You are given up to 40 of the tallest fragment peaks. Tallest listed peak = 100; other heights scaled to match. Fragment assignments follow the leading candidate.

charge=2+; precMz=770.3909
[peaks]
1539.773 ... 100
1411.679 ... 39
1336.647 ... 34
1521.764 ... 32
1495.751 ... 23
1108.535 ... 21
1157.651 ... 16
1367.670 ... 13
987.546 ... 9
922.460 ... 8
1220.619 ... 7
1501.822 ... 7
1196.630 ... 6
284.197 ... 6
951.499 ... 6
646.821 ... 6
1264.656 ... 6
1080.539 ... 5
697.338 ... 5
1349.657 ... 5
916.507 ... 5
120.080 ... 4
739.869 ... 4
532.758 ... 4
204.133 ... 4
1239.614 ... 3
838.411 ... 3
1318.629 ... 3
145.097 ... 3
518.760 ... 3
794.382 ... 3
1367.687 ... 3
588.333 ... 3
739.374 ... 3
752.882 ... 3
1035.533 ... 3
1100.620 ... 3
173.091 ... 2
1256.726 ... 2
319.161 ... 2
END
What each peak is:
* 1539.773 = precursor
* 1336.647 = b12
* 1108.535 = b10
* 922.460 = y8
* 1220.619 = y11
* 1080.539 = a10
* 1349.657 = y12-18
* 120.080 = Imm-F
* 204.133 = y2
* 1318.629 = b12-18
* 145.097 = a2
* 1367.687 = y12
* 1035.533 = y9
* 173.091 = b2
* 319.161 = y3
Best hit: TAFGQLPILEIDGK with a calcium ion in place of two protons (+37.947 Da) (unlocalised) [highly likely, 90%]

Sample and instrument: The study covers Spodoptera frugiperda and Trichoplusia ni. Recorded for this sample: strain: High Five; material: cells; extract: tryptic peptides, high pH reversed-phase prefractionated; method: MaxQuant Andromeda peak list, HCD FTMS. Digestion protease: trypsin. Fragment peaks have been charge-reduced to 1+ wherever their charge could be determined.